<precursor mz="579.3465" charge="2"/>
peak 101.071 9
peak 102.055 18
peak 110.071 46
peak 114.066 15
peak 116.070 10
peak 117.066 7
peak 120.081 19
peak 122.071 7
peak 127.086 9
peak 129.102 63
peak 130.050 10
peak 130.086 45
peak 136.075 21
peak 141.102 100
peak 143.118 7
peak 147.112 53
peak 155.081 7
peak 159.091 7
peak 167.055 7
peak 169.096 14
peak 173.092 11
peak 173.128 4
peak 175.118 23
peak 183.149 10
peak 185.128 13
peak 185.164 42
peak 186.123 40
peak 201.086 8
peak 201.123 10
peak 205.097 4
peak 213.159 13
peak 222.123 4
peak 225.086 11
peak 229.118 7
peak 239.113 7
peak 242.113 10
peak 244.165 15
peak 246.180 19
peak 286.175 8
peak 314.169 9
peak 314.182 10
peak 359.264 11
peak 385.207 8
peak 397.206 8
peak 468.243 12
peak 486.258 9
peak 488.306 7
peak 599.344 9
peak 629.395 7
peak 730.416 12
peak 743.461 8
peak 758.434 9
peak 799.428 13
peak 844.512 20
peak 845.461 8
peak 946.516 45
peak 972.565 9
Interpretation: [Carbamidomethyl]-KQTALAELVK
Match probability: 65%
Also possible: K[Carbamidomethyl]QTALAELVK [20%]
The doubt is over which residue is modified.
Protein's organism: Rattus norvegicus
Precursor neutral mass: 1156.678 Da
Fragment assignments under the best match:
- 129.102: y1-H2O
- 147.112: y1
- 130.086: y1-NH3
- 186.123: b1
- 844.512: y8
- 246.180: y2
- 102.055: Imm-E
- 799.428: b7
- 359.264: y3
- 314.182: b2
- 101.071: Imm-Q
- 599.344: b5
- 314.169: LAE internal
- 972.565: y9
- 743.461: y7
- 385.207: ALAE internal
- 286.175: TAL internal
- 488.306: y4

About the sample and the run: In terms of species, the sample is from Rattus norvegicus. Experimental condition: method: nanoLC-MS/MS, data-dependent acquisition, label-free. The enzyme used for digestion was trypsin.